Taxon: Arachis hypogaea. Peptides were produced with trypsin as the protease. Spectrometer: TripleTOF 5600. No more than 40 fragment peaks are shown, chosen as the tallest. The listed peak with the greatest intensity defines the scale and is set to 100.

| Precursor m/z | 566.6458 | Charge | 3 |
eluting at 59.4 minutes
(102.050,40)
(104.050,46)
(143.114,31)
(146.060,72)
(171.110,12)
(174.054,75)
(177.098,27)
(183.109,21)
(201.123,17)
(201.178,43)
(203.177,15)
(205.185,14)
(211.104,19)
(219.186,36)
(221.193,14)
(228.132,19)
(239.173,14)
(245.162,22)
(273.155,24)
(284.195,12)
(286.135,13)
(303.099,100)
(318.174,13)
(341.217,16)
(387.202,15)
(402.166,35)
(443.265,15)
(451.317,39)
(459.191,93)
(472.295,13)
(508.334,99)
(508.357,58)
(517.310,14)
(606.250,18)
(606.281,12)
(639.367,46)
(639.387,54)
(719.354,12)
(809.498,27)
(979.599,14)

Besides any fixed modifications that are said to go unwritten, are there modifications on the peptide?
Yes, this peptide has acetylation on the N-terminus and an iTRAQ 8-plex tag on K13.

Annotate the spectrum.
m/z 451.317: y1 +K[iTRAQ8plex]
m/z 508.334: y2 +G
m/z 639.387: y3 +M
m/z 809.498: y5 +GI
m/z 979.599: y7 +GL
m/z 303.099: b2 +[Acetyl]-ME
m/z 402.166: b3 +V
m/z 459.191: b4 +G
m/z 606.250: b5 +F
m/z 719.354: b6 +L
m/z 228.132: int. GLG
m/z 284.195: int. LGL
m/z 341.217: int. LGLG

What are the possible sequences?
#1 [Acetyl]-MEVGFLGLGIMGK[iTRAQ8plex]: near certain

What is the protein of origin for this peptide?
Glyoxylate/succinic semialdehyde reductase (Ahy_A02g009788, A0A445EID0), residues 1 to 13.